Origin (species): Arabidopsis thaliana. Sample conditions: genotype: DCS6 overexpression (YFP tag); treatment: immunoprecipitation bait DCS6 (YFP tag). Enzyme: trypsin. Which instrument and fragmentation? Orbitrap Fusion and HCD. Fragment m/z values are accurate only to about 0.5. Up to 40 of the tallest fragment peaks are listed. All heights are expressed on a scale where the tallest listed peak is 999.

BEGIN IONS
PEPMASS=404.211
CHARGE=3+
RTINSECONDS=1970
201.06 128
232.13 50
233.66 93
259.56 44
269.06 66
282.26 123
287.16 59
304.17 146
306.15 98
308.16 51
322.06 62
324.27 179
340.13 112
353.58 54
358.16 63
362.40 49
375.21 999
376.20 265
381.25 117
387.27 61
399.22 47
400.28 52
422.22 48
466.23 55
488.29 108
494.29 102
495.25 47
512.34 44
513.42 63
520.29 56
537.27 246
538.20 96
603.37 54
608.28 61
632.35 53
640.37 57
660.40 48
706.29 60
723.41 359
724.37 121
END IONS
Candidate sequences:
* SVHGLNDIAER (confident, 99%)
PTMs: none; Calculated mass: 1209.6102 Da; Matched intensity: 62%; Cleavages seen: 7 of 10; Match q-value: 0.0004; Observed mass: 1209.611 Da
Marked peaks: 375.21: y3, 723.41: b7, 376.20: y3 iso1, 324.27: b3, 304.17: y2, 724.37: b7 iso1, 381.25: b4, 488.29: y4, 494.29: b5, 306.15: b3-H2O, 358.16: y3-NH3, 608.28: b6, 706.29: b7-NH3, 287.16: y2-NH3, 603.37: y5, 362.40: b7 2+